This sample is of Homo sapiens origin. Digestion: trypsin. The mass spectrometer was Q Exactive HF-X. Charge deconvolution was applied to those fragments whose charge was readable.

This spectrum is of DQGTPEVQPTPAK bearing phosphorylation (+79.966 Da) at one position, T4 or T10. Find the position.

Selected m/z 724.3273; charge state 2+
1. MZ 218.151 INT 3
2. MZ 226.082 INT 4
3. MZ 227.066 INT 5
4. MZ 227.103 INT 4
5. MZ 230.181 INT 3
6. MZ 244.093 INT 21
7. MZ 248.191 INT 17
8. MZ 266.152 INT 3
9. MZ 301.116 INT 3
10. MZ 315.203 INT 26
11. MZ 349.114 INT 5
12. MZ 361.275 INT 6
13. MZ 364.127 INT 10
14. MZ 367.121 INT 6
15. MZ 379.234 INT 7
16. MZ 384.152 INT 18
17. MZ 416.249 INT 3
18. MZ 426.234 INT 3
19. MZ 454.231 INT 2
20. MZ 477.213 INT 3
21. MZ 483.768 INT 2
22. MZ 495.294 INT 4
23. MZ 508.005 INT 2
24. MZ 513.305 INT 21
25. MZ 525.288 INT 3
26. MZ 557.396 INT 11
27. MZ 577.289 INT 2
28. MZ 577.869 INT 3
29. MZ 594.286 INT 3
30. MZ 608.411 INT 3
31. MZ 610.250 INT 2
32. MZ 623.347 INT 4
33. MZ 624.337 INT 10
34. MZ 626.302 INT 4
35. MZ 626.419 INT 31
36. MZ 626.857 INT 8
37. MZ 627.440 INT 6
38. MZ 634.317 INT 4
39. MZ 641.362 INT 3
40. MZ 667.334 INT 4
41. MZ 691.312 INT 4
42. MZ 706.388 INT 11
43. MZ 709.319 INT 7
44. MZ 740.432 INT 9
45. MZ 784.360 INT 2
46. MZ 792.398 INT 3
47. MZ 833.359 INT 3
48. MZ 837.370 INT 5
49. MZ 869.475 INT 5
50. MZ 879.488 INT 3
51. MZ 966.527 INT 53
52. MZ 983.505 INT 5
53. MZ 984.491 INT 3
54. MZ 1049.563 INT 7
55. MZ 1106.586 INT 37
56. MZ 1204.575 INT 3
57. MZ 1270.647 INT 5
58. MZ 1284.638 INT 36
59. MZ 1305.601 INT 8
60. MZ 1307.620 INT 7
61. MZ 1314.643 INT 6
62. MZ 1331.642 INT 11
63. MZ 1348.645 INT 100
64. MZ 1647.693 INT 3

The site is T4, that is, DQGT[+79.9663]PEVQPTPAK. Fits T4, not T10: y5 at 513.305, y7 at 740.432 and y9 at 966.527.

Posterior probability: 0.99
Assigned peaks: y2 (218.151); y3 (315.203); y4 (416.249); y5 (513.305); y6 (641.362); y7 (740.432); y8 (869.475); y9 (966.527); y9²⁺ (483.768); b2 (244.093); b3 (301.116); y5-H2O (495.294); y6-H2O (623.347); y6-NH3 (624.337); y8-H2O²⁺ (426.234); y10-H3PO4 (1049.563); y10-H3PO4²⁺ (525.288); y11-H3PO4 (1106.586); b2-H2O (226.082); b2-NH3 (227.066); b4-H3PO4 (384.152); b6-H3PO4 (610.250); b7-H3PO4 (709.319); b8-H3PO4 (837.370); internal-PE (227.103); internal-PEVQ (454.231)